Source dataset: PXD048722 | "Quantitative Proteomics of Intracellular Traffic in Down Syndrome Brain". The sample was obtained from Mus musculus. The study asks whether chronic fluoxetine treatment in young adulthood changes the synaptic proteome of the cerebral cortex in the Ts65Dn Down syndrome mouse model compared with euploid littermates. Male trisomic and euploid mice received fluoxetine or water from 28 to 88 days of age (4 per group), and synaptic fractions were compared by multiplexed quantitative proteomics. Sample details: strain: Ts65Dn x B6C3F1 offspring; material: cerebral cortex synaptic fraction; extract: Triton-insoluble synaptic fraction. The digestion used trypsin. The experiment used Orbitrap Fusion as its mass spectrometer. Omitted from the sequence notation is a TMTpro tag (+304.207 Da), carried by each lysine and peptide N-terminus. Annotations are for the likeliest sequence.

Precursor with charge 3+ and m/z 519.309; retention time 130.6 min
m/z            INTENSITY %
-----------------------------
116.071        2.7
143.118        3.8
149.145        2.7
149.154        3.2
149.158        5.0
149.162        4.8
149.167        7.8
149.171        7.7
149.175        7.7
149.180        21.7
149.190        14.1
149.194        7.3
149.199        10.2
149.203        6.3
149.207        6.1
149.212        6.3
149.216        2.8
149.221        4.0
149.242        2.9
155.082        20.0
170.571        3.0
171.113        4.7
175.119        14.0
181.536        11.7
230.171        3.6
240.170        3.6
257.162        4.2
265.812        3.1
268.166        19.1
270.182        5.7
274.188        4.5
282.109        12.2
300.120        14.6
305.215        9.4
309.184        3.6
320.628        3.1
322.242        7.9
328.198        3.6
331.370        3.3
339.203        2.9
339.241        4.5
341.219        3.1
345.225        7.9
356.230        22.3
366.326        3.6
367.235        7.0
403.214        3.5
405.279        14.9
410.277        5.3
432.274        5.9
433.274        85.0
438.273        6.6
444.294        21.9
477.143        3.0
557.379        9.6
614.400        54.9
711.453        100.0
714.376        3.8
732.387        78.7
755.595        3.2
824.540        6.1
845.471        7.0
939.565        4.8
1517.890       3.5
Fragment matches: y(1) at 175.119; y(2) at 274.188; y(3) at 345.225; y(4) at 444.294; y(5) at 557.379; y(6) at 614.400; y(7) at 711.453; y(7)²⁺ at 356.230; y(8) at 824.540; y(9) at 939.565; b(1) at 433.274; b(4) at 732.387; b(5) at 845.471; y(2)-NH3 at 257.162; y(3)-NH3 at 328.198; b(4)-H2O at 714.376; a(1) at 405.279; int. GI-CO at 143.118; int. PG at 155.082; int. GI at 171.113; int. LPG at 268.166; int. GIV at 270.182; int. PSD-H2O at 282.109; int. PSD at 300.120; int. GIVA at 341.219; int. PGIV at 367.235; int. PGIVA at 438.273; intact tag at 305.215
Peptide matches:
1. QPSDLPGIVAVR (99%)
Modified residues: only the fixed ones; Formula: C63[13C]7H119N17[15N]2O20; Theoretical neutral mass: 1554.9054 Da; Matched intensity: 73%; Cleavages seen: 10 of 11; Species: Mus musculus; Order not fixed by the main ion series: P2-S3